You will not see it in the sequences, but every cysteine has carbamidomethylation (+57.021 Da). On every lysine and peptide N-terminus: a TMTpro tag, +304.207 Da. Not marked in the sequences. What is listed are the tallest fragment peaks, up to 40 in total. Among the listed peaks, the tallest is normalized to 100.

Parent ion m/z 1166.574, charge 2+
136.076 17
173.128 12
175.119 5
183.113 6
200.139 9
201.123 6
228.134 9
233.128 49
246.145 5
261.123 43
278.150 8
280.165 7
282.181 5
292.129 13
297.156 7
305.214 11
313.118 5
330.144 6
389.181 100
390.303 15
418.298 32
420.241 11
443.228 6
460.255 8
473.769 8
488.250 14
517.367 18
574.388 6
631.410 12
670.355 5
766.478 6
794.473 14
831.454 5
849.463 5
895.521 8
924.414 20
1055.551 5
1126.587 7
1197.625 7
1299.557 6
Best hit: DNTLTLAPYDACWNAFR
Est. probability: 0.90
Other contenders: none close
Modified residues: only the fixed ones | Calculated mass: 2331.1279 Da | Explained intensity: 15% | Bond coverage: 5 of 16 | From protein: Translation initiation factor eIF2B subunit gamma (Eif2b3, P70541) | Position in protein: 270-286 | Species: Rattus norvegicus | Neutral mass: 2331.133 Da
Marked peaks: Imm-Y at 136.076, y1 at 175.119, tag ion at 305.214, b1 at 420.241, b5-H2O at 831.454, b5 at 849.463, y7 at 924.414, y10 at 1299.557

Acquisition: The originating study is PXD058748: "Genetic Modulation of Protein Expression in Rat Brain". The sample was prepared from Rattus norvegicus. Peptides were produced with trypsin as the protease. Instrument = Orbitrap Fusion; fragmentation = HCD.